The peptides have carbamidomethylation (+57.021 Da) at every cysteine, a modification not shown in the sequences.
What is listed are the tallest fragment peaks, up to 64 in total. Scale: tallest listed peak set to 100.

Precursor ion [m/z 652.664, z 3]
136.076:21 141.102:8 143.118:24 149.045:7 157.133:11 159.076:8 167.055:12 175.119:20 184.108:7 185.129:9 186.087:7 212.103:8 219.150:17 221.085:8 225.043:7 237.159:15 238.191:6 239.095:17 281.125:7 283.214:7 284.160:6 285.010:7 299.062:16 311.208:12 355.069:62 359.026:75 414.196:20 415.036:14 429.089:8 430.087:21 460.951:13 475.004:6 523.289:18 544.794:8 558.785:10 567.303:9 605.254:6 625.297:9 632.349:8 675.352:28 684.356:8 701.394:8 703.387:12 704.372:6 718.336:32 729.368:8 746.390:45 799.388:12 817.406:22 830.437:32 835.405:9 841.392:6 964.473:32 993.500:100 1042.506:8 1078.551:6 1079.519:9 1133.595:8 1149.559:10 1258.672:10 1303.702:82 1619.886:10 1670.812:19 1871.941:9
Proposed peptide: LAEEAGIDPNSIAGTGK(carb)GGR [tentative, 40%]; else another sequence or form [tentative, 60%]
Peak labels: 157.133 is a(2); 175.119 is y(1); 185.129 is b(2); 675.352 is y(7); 684.356 is b(7); 729.368 is y(8)-NH3; 746.390 is y(8); 799.388 is b(8)

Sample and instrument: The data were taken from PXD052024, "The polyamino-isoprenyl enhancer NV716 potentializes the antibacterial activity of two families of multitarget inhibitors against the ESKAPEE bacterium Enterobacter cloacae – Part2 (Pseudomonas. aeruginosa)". The sample material stems from Pseudomonas aeruginosa BWHPSA046. Recorded for this sample: strain: PAO1; material: total cell lysate; extract: streptavidin enrichment of desthiobiotin-clicked proteins. Peptides were produced with trypsin as the protease. Mass spectrometer: Q Exactive Plus. These are deconvoluted peaks, so an ion of higher charge, the precursor included, can appear at its 1+ m/z.